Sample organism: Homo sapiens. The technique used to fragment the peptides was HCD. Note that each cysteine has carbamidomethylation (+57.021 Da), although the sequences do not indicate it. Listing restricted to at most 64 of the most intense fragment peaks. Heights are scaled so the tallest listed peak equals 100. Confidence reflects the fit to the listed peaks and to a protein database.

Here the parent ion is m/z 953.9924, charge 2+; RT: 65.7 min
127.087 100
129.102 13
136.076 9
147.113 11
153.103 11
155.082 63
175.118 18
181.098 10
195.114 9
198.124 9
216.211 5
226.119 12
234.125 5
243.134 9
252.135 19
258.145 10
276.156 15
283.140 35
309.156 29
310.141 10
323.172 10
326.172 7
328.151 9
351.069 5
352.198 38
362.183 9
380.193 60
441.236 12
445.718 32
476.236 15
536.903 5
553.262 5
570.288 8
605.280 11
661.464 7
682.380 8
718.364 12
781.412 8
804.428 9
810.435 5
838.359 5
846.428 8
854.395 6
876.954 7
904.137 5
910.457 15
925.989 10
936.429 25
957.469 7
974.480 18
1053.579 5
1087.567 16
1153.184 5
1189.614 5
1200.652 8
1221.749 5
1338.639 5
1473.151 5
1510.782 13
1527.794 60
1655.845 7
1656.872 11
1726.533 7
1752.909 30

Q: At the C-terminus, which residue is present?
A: Lysine [K].

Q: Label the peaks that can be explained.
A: 127.087: a2 | 129.102: y1-H2O | 147.113: y1 | 155.082: b2 | 195.114: internal-PP | 226.119: internal-PGA | 234.125: b3-H2O | 243.134: internal-EL | 252.135: b3 | 258.145: y2-H2O | 276.156: y2 | 309.156: b4 | 310.141: internal-PTE-H2O | 323.172: internal-PPGA | 328.151: internal-PTE | 352.198: a5 | 362.183: b5-H2O | 380.193: b5 | 441.236: internal-PTEL | 476.236: y4 | 553.262: internal-PGAPTE | 605.280: y5 | 682.380: internal-PTELLQ | 718.364: y6 | 846.428: y7 | 876.954: y16 2+ | 974.480: y8 | 1087.567: y9 | 1189.614: b12 | 1200.652: y10 | 1510.782: y13-NH3 | 1527.794: y13 | 1655.845: y15 | 1752.909: y16

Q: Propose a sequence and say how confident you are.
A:
1) GPPGAPTELLQQLEAEEK, 0.99

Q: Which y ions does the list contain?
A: y1, y2, y4, y5, y6, y7, y8, y9, y10, y13, y15 and y16.